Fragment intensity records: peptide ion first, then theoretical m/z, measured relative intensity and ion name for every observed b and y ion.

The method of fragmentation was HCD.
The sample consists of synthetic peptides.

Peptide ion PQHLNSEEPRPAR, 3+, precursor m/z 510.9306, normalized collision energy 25
175.12	1 y1
226.12	22 b2
298.68	30 y5++
343.21	1 y3
363.18	4 b3
363.21	4 y6++
471.24	3 y8++
476.26	2 b4
528.27	14 y9++
584.81	26 y10++
590.30	1 b5
596.36	1 y5
653.34	100 y11++
678.84	1 b12++
717.37	7 y12++
806.38	2 b7
935.42	7 b8

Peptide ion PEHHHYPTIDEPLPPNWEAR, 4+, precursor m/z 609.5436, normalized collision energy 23
227.10	1 b2
246.16	2 y2
386.69	2 y6++
435.22	100 y7++
452.87	3 b11+++
485.22	5 b12+++
500.23	1 b8++
556.77	2 b9++
561.28	1 y4
614.28	10 b10++
675.32	2 y5
678.80	47 b11++
727.33	19 b12++
772.37	16 y6
783.87	46 b13++
869.43	27 y7
1356.60	1 b11

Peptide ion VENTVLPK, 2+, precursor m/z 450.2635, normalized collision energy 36
147.11	14 y1
229.12	19 b2
244.17	100 y2
343.16	2 b3
357.25	27 y3
444.21	10 b4
456.32	3 y4
557.37	4 y5
671.41	14 y6
800.45	9 y7

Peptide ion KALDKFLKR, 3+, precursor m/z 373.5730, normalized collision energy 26
175.12	14 y1
200.14	1 b2
208.65	2 y3++
282.19	15 y4++
303.21	11 y2
313.22	1 b3
346.23	24 y5++
352.21	1 b6++
403.75	10 y6++
408.75	1 b7++
416.30	27 y3
428.25	9 b4
460.29	30 y7++
495.81	100 y8++
556.35	5 b5
563.37	23 y4
691.46	4 y5
703.41	1 b6
806.49	9 y6
816.50	1 b7

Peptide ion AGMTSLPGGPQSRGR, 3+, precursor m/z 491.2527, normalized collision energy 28
129.07	2 b2
175.12	1 y1
260.11	4 b3
350.70	1 y6++
361.15	3 b4
379.21	1 y7++
407.72	3 y8++
456.24	100 y9++
512.79	18 y10++
556.30	57 y11++
561.27	1 b6
606.83	76 y12++
672.35	10 y13++
700.86	11 y14++
869.42	1 b10
911.48	1 y9